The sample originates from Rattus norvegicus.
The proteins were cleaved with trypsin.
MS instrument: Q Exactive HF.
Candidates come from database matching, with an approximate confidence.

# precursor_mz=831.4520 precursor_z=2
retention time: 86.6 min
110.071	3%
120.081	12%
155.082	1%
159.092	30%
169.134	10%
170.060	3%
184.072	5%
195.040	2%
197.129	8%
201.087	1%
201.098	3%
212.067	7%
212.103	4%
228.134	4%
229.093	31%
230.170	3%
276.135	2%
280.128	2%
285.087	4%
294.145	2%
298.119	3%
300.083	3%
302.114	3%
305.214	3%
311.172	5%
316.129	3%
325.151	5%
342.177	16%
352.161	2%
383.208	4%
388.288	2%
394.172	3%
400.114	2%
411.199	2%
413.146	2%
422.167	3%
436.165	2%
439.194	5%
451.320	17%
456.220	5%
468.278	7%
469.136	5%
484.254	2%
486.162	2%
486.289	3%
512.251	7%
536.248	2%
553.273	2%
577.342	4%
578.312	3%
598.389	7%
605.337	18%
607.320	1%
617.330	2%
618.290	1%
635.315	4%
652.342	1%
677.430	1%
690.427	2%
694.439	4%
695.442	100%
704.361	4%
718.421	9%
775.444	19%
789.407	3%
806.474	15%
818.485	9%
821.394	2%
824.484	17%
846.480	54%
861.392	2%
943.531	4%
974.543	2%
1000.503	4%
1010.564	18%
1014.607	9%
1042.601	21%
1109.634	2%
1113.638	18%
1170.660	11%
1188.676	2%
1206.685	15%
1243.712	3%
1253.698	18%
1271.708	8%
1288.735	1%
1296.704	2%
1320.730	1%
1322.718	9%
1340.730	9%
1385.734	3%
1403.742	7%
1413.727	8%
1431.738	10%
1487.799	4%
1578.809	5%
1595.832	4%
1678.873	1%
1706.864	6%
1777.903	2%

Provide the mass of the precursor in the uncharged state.
In daltons, 1660.889, from (m/z − 1.00728) × 2.

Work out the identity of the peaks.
{"y1 +K[TMTpro]": 451.320, "y2 +F": 598.389, "y3 +P": 695.442, "y4 +E": 824.484, "y5 +W": 1010.564, "y6 +V": 1109.634, "y7 +P": 1206.685, "y8 +N": 1320.730, "b2 +NN": 229.093, "b3 +L": 342.177, "b4 +N": 456.220, "b5 +P": 553.273, "b6 +V": 652.342, "y3-H2O": 677.430, "y4-H2O": 806.474, "y7-H2O": 1188.676, "b2-NH3": 212.067, "b3-NH3": 325.151, "b4-NH3": 439.194, "b5-NH3": 536.248, "b6-NH3": 635.315, "b7-NH3": 821.394, "a2": 201.098, "PV-CO internal": 169.134, "PV internal": 197.129, "NP internal": 212.103, "NL internal": 228.134, "WE-H2O internal": 298.119, "NPV internal": 311.172, "WE internal": 316.129, "PVW internal": 383.208, "PVWE internal": 512.251, "Imm-F": 120.081, "Imm-W": 159.092, "whole tag": 305.214}

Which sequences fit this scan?
NNLNPVWEPFK[TMTpro] (prob. 99%)

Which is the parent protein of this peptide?
Copine-7 (Cpne7, H1UBN0), residues 199 to 209.